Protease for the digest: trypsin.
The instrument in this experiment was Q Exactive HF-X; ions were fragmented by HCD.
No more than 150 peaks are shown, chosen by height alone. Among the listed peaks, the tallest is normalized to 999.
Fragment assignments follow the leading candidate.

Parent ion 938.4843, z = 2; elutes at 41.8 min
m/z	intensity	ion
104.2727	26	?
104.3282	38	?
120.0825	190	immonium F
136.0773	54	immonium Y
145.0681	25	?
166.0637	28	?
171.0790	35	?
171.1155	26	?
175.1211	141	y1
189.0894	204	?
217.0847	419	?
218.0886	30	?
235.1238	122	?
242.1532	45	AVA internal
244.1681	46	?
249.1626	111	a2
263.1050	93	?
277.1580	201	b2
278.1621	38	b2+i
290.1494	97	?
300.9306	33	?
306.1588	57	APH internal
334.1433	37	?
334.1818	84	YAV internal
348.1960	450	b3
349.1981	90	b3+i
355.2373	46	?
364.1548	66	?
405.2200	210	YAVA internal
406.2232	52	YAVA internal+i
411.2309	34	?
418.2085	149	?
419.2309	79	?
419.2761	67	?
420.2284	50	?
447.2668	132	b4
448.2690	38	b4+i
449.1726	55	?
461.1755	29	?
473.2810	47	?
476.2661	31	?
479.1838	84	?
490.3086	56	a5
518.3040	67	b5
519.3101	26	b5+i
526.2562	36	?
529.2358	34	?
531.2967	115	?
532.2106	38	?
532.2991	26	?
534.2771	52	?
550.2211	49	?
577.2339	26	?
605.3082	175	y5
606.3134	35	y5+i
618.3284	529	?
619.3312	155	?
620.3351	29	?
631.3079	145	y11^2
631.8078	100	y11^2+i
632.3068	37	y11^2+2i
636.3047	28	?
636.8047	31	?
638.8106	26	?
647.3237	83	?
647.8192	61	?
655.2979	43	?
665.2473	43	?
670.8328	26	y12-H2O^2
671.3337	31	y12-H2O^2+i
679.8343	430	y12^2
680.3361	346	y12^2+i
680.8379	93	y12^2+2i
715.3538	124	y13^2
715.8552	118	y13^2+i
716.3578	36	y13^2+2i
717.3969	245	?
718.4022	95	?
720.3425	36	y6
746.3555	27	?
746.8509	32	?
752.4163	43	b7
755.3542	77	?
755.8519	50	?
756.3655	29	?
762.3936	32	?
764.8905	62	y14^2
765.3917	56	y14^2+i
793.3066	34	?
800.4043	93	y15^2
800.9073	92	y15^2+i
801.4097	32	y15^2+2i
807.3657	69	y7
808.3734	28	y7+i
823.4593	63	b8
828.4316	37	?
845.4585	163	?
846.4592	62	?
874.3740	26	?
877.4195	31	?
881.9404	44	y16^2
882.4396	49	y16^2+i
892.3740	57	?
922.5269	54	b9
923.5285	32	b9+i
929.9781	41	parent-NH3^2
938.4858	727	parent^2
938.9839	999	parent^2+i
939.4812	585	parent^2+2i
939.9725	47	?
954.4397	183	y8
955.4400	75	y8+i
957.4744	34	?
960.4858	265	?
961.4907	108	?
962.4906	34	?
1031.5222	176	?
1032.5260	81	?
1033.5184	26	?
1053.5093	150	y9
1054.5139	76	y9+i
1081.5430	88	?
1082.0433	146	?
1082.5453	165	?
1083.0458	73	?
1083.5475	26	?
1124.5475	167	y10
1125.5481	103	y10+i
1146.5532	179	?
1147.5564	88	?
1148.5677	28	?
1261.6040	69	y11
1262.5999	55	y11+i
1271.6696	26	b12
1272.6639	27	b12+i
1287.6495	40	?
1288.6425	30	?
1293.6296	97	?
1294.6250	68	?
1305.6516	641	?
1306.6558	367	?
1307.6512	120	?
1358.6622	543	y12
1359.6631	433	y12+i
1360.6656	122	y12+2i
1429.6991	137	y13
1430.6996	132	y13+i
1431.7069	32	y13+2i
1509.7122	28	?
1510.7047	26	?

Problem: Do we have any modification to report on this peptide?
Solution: No.

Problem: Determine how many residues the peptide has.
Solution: 17 residues long.

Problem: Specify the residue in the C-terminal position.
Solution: R, arginine.

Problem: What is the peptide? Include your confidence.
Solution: IYAVAPHAVFSDQSTNR (high)